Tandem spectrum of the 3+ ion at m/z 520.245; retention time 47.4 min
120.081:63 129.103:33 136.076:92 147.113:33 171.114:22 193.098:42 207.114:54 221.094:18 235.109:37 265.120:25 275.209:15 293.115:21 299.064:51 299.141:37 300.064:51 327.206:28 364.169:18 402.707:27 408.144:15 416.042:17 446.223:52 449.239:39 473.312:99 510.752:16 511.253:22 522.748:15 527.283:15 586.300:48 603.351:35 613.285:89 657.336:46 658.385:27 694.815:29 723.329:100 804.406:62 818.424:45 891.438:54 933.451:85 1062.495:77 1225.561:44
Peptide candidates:
- IGYYEDC(cam)GQPTKK | 99%
Mods: carbamidomethylation on C7 | Calculated monoisotopic mass: 1557.7133 Da | Intensity explained: 56% | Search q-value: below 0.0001 | Protein's organism: Caenorhabditis elegans | Observed mass: 1557.713 Da
Peak labels: 129.103: y(1)-H2O, 136.076: imm(Y), 147.113: y(1), 171.114: b(2), 193.098: int. GY-CO, 221.094: int. GY, 265.120: int. YE-CO, 275.209: y(2), 293.115: int. YE, 327.206: int. PTK, 408.144: int. YED, 473.312: y(4), 522.748: y(9)-H2O 2+, 613.285: y(10) 2+, 658.385: y(6), 694.815: y(11) 2+, 723.329: y(12) 2+, 818.424: y(7), 933.451: y(8), 1062.495: y(9), 1225.561: y(10)
Probable co-eluting peptide: FSFAHTSNK, charge 2, m/z 519.75; its peaks: 235.109: b(2), 449.239: y(4), 586.300: y(5), 657.336: y(6), 804.406: y(7), 891.438: y(8)

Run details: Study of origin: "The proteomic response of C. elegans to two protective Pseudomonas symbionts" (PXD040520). Source organism: Caenorhabditis elegans. The study asks how two protective Pseudomonas isolates from the natural C. elegans microbiota change the host proteome. Wild-type worms were raised on peptone-free medium plates with lawns of P. lurida MYb11, P. fluorescens MYb115 or the control E. coli OP50, and were harvested as young adults, with four biological replicates per diet. Experimental condition: material: whole body; genotype: wild type; treatment: Pseudomonas lurida MYb11; time: 12 h post L4 (young adult); medium: peptone-free medium plates. Protease used: trypsin. Instrument and fragmentation method: Orbitrap Fusion Lumos, HCD.